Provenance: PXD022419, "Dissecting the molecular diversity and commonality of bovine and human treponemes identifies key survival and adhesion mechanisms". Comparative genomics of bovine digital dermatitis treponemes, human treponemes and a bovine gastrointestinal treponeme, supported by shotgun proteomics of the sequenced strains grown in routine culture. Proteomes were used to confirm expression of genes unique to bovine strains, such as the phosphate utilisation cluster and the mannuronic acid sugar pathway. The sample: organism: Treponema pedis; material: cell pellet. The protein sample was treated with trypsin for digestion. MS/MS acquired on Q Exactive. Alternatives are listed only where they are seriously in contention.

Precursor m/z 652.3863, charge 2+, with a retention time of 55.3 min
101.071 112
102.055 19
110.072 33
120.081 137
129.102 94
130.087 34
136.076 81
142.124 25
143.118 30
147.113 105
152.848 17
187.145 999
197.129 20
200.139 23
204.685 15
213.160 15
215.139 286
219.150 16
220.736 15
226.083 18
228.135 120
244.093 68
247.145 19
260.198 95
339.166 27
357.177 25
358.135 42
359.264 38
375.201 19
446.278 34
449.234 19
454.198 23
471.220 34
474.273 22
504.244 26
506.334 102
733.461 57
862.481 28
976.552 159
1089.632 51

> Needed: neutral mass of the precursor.
Take the m/z, subtract 1.00728, multiply what remains by 2, and you get 1302.758 Da.

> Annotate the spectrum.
[(102.055, "immonium E"), (120.081, "immonium F"), (129.102, "y_1-H2O"), (130.087, "y_1-NH3"), (147.113, "y_1"), (187.145, "a_2"), (197.129, "b_2-H2O"), (200.139, "internal IN-CO"), (213.160, "internal VI"), (215.139, "b_2"), (219.150, "internal FV-CO"), (226.083, "internal NE-H2O"), (228.135, "internal IN"), (244.093, "internal NE"), (247.145, "internal FV"), (260.198, "y_2"), (339.166, "internal INE-H2O"), (357.177, "internal INE"), (358.135, "internal NEGG"), (359.264, "y_3"), (375.201, "internal GGIF"), (506.334, "y_4"), (733.461, "y_7"), (976.552, "y_9"), (1089.632, "y_10")]

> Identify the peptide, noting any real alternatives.
1) TIINEGGIFVIK, probability 0.99